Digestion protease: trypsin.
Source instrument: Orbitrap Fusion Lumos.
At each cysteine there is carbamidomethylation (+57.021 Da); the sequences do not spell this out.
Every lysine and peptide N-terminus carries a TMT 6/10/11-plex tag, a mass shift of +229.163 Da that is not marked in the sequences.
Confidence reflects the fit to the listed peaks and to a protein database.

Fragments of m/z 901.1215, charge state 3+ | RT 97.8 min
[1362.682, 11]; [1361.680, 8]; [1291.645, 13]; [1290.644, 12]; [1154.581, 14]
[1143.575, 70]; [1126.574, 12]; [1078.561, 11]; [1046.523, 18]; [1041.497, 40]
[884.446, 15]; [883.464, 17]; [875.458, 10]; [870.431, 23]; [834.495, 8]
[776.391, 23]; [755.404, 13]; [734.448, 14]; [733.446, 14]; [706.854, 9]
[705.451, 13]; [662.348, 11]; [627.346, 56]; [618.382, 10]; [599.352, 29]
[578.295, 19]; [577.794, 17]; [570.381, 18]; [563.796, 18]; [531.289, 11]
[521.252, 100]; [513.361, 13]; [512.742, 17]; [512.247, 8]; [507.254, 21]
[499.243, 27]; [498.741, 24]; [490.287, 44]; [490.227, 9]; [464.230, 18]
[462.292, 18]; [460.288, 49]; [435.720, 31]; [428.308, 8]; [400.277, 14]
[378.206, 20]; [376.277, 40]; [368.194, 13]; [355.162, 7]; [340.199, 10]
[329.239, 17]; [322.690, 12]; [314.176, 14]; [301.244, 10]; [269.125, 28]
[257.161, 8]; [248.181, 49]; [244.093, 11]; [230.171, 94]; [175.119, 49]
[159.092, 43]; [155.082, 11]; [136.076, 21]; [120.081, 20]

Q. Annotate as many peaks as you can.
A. 175.119 = y(1), 460.288 = y(4), 662.348 = y(6), 776.391 = y(7), 875.458 = y(8), 1046.523 = y(10), 1143.575 = y(11), 1290.644 = y(12), 1361.680 = y(13), 490.287 = b(2), 627.346 = b(3), 314.176 = b(3)++, 755.404 = b(4), 378.206 = b(4)++, 870.431 = b(5), 435.720 = b(5)++, 464.230 = b(6)++, 1041.497 = b(7), 521.252 = b(7)++, 1154.581 = b(8), 577.794 = b(8)++, 257.161 = y(2)-NH3, 512.247 = b(7)-H2O++, 512.742 = b(7)-NH3++, 462.292 = a(2), 599.352 = a(3), 155.082 = internal PG, 244.093 = internal QD, 269.125 = internal PGN, 368.194 = internal PGNV, 120.081 = imm F, 136.076 = imm Y, 159.092 = imm W, 230.171 = intact tag, 578.295 = b(8)++ isotope, 1291.645 = y(12) isotope, 1362.682 = y(13) isotope

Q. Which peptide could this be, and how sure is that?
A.
1. PYHQDGNIWAFPGNVNSDSVVR: confident, 99%

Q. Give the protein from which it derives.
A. Contactin associated protein-like 2 (Cntnap2, E9QNF7), residues 126 to 147.